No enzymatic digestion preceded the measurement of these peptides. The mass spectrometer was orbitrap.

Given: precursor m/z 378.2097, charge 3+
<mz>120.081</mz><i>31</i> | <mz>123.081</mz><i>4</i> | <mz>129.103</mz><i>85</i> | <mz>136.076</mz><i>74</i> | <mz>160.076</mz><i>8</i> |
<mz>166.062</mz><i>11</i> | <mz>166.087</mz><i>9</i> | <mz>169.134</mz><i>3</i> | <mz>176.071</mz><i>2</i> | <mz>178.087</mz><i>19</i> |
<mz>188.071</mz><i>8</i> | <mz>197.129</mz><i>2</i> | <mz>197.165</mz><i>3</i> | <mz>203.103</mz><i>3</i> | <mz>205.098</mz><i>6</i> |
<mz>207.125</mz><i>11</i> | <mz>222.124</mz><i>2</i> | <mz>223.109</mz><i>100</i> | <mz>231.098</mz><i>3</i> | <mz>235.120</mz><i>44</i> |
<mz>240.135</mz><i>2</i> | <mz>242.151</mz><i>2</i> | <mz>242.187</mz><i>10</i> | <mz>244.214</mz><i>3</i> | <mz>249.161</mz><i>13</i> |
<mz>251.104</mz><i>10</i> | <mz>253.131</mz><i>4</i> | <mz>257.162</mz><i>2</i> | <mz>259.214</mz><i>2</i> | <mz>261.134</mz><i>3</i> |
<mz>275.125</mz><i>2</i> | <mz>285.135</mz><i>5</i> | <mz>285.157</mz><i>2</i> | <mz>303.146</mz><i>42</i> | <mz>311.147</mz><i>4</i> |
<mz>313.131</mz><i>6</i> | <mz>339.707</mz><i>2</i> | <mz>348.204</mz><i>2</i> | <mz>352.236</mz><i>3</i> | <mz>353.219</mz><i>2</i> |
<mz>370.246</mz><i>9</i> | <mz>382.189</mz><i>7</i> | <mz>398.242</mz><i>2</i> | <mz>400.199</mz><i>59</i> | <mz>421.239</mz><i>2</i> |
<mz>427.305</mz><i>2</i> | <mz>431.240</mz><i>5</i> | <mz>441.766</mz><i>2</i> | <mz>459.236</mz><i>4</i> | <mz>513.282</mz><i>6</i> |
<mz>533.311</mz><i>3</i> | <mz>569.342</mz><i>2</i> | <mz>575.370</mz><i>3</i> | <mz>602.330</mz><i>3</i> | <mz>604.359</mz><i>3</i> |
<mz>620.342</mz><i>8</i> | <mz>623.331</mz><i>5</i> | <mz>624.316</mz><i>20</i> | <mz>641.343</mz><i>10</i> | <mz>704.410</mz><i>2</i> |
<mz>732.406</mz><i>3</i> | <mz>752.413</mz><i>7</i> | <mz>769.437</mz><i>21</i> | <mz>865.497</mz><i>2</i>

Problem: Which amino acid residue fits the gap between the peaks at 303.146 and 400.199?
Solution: Peak-to-peak difference 97.053; matches proline (P), residue mass 97.053.

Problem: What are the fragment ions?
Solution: y1+ (166.087), y2+ (303.146), y3+ (400.199), y4+ (513.282), y5+ (641.343), y6+ (769.437), y7++ (441.766), b2+ (251.104), b5+ (620.342), y2-H2O+ (285.135), y3-H2O+ (382.189), y5-NH3+ (624.316), y6-NH3+ (752.413), y7-NH3+ (865.497), b5-H2O+ (602.330), a2+ (223.109), int PH-CO (207.125), int PH (235.120), int QL (242.151), int LK (242.187), int KQ (257.162), int LPH (348.204), int LKQ (370.246), int YLKQ (533.311), imm. F (120.081), imm. Y (136.076)

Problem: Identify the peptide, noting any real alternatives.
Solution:
1. SYLKQLPHF (near certain, 99%)

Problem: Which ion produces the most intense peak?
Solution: Assignment for m/z 223.109: a2+, i.e. the first 2 residues (SY), charge 1+, minus CO.